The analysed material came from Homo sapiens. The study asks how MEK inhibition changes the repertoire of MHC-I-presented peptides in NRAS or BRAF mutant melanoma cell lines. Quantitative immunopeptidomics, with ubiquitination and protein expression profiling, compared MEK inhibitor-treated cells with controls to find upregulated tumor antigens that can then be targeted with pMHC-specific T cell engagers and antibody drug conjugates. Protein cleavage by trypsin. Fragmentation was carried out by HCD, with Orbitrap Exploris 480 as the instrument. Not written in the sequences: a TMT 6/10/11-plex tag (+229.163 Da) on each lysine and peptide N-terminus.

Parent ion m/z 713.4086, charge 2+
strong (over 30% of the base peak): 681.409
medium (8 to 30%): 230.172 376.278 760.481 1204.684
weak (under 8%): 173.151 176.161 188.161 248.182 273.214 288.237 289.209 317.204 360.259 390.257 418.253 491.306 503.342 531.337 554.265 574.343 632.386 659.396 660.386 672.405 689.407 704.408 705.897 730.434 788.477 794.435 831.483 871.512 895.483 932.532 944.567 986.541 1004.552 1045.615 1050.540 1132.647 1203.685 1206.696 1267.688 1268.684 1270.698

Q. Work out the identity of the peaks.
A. 230.17: tag ion | 289.21: a1 | 317.20: b1 | 376.28: y1 | 390.26: a2 | 418.25: b2 | 491.31: y2 | 503.34: a3 | 531.34: b3 | 574.34: y3-CH4SO | 632.39: b4 | 681.41: prec-CH4SO 2+ | 689.41: b5 | 704.41: prec-H2O 2+ | 730.43: y5-CH4SO | 760.48: a6 | 788.48: b6 | 794.44: y5 | 831.48: y6-CH4SO | 871.51: b7-CH4SO | 895.48: y6 | 944.57: y7-CH4SO | 986.54: b8-CH4SO | 1045.62: y8-CH4SO | 1050.54: b8

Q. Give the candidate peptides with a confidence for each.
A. STITGVM(ox)DK, 0.99

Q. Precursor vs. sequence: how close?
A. From the calculated m/z, 713.4048, an error of +5.3 ppm follows.

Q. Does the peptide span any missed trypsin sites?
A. No, none.

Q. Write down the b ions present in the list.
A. b1, b2, b3, b4, b5, b6 and b8.

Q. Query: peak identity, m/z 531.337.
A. Peak m/z 531.337 -> b3: the first 3 residues (STI), charge 1+.